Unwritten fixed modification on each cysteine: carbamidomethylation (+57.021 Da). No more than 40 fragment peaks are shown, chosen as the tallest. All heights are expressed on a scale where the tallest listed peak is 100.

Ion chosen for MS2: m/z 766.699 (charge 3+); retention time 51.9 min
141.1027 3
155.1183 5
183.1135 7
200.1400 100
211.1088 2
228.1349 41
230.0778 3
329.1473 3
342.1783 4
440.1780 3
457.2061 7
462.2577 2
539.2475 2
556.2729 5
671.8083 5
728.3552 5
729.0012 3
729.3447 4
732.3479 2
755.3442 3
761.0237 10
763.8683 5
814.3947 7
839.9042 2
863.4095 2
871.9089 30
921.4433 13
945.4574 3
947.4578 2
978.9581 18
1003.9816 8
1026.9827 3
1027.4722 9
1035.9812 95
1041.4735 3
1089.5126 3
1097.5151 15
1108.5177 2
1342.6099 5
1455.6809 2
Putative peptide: NINDVDTALSFYHM(ox)AGASLDK
Confidence: 0.99
PTMs: oxidation on M14; Chemical formula: C99H152N26O35S; Bonds covered: 11 of 20; Source protein: Calcium uptake protein 1, mitochondrial (MICU1, Q9BPX6); Neutral mass: 2297.075 Da; Order not shown by the fragments: N1-I2, S10-F11, H13-A17, S18-K21
Peak labels:
a2	200.1400
y19^2	1035.9812
b2	228.1349
y16^2	871.9089
y18^2	978.9581
y17^2	921.4433
p-NH3^3	761.0237
y19-NH3^2	1027.4722
y19-CH4SO^2	1003.9816
y15^2	814.3947
b4	457.2061
y12^2	671.8083
y14^2	763.8683
y13^2	728.3552
y12	1342.6099
b5	556.2729
b3	342.1783
internal ND	230.0778
y9	945.4574
internal NDV	329.1473
y19-H2O^2	1026.9827
b4-NH3	440.1780
b5-NH3	539.2475
y4	462.2577
y10	1108.5177
b2-NH3	211.1088
y13	1455.6809
y16-CH4SO^2	839.9042

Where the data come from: In terms of species, the sample is from Homo sapiens. Protein cleavage by trypsin. MS/MS fragmentation: HCD.